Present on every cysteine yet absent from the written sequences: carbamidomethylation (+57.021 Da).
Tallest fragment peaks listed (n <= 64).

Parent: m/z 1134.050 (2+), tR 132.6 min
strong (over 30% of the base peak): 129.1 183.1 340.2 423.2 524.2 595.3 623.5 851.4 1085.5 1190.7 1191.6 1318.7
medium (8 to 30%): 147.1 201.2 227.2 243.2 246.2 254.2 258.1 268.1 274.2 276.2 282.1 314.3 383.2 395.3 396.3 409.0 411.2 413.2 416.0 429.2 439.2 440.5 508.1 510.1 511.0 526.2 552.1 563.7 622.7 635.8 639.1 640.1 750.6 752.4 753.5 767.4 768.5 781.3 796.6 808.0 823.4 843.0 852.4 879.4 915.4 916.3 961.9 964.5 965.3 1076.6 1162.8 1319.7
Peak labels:
y10 1190.7
y3 423.2
y7 or b8-H3PO4 851.4
y10 isotope 1191.6
precursor-H3PO4++ 1085.5
b6-H3PO4 623.5
y11 1318.7
y1-H2O 129.1
y1 147.1
y11 isotope 1319.7
a2 201.2
b7-H3PO4 752.4
b4-H3PO4 413.2
y2 276.2
y4 552.1
b5-H3PO4 510.1
y2-H2O 258.1
y8 964.5
Assignment: DLDS(+79.97)PIEVKPEIGELEFEK (very strong)
PTMs: phosphorylation on S4; Calculated monoisotopic mass: 2266.0658 Da; Explained intensity: 40%; Bond coverage: 7 of 18; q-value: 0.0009; Source protein: Inhibitory regulator protein BUD2/CLA2 (BUD2, P33314); Position in protein: 851-869; Species: Saccharomyces cerevisiae; Order taken from the database: D1-V8, P10-E11, I12-L15

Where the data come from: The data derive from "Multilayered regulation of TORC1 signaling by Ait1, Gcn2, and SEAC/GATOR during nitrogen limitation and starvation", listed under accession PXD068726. Species sampled: Saccharomyces cerevisiae. The sample was digested using trypsin. What were the spectra measured on? Orbitrap Fusion Lumos. Low-resolution MS/MS; allow 0.5 m/z on fragment masses.